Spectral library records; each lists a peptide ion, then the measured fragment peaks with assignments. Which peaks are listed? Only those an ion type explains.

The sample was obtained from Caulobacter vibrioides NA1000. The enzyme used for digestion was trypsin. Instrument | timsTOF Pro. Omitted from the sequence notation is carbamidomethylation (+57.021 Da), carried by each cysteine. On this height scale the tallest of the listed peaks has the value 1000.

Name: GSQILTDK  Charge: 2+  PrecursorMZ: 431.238
* 363.187 (1000) y3
* 476.270 (891) y4
* 589.355 (645) y5
* 700.386 (227) y6-NH3
* 262.138 (220) y2
* 699.404 (218) y6-H2O
* 717.418 (195) y6
* 458.267 (114) y4-H2O
* 345.176 (99) y3-H2O
* 422.235 (89) p-H2O^2+
* 355.236 (64) int. QIL
* 273.122 (57) b3
* 359.204 (54) y6^2+
* 456.283 (49) int. QILT
* 255.109 (47) b3-H2O
* 786.431 (41) y7-H2O
Est. probability: 99%

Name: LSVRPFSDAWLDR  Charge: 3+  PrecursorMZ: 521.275
* 1448.729 (1000) y12
* 589.306 (428) y4
* 403.230 (294) y3
* 681.347 (277) y11^2+
* 660.346 (233) y5
* 973.516 (178) b9
* 1430.727 (164) y12-H2O
* 902.470 (154) b8
* 700.409 (108) b6
* 715.864 (80) y12-H2O^2+
* 343.208 (63) int. SVR
* 442.729 (53) b8-H2O^2+
* 623.308 (44) y10-NH3^2+
* 862.406 (44) y7
* 290.146 (32) y2
* 775.369 (32) y6
* 759.449 (30) a7
* 787.436 (26) b7
* 1106.536 (22) y9
Est. probability: 99%